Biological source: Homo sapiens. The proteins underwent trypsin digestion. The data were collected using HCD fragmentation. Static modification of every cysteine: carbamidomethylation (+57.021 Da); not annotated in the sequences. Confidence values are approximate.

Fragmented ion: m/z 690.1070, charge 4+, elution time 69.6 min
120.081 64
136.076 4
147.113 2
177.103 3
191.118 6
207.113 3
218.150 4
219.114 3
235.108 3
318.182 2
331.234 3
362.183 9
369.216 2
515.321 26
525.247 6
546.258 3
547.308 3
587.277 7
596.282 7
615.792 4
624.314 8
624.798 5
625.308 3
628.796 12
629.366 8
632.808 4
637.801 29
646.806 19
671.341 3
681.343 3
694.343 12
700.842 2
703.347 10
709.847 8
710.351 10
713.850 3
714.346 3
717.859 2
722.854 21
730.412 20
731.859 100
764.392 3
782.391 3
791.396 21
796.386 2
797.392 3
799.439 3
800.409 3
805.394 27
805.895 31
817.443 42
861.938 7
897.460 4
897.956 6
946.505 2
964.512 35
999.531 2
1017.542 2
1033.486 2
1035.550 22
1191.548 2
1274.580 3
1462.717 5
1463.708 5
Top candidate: [Gln->pyro-Glu]-QLHYVGHSQGTTIGFIAFSTNPSLAK
How sure: 0.99
Elemental formula: C126H189N33O37 | Calculated mass: 2756.3922 Da | Error: +2.4 ppm | Cleavages seen: 19 of 25 | Protein: Gastric triacylglycerol lipase (LIPF, P07098) | Taxon: Homo sapiens | Precursor neutral mass: 2756.399 Da | Residues the ladder does not order: Q1-H3, H7-Q9, G10-T11, P22-S23
Peaks accounted for:
120.081 64 imm F
136.076 4 imm Y
147.113 2 y1
177.103 3 none
191.118 6 internal-AF-CO
207.113 3 b2-H2O
218.150 4 y2
219.114 3 internal-AF
235.108 3 internal-FS
318.182 2 internal-IGF
331.234 3 y3
362.183 9 b3
369.216 2 internal-PSLA
515.321 26 y5
525.247 6 b4
546.258 3 none
547.308 3 none
587.277 7 b11-H2O^2
596.282 7 b11^2
615.792 4 none
624.314 8 b5
624.798 5 none
625.308 3 none
628.796 12 none
629.366 8 y6
632.808 4 none
637.801 29 b12-H2O^2
646.806 19 b12^2
671.341 3 none
681.343 3 b6
694.343 12 b13-H2O^2
700.842 2 none
703.347 10 b13^2
709.847 8 none
710.351 10 b20^3
713.850 3 none
714.346 3 none
717.859 2 none
722.854 21 b14-H2O^2
730.412 20 y7
731.859 100 b14^2
764.392 3 none
782.391 3 none
791.396 21 none
796.386 2 b15-H2O^2
797.392 3 none
799.439 3 y8-H2O
800.409 3 none
805.394 27 b15^2
805.895 31 b15^2 13C
817.443 42 y8
861.938 7 b16^2
897.460 4 b17^2
897.956 6 b17^2 13C
946.505 2 y9-H2O
964.512 35 y9
999.531 2 none
1017.542 2 y10-H2O
1033.486 2 b9
1035.550 22 y10
1191.548 2 b11
1274.580 3 none
1462.717 5 b14
1463.708 5 none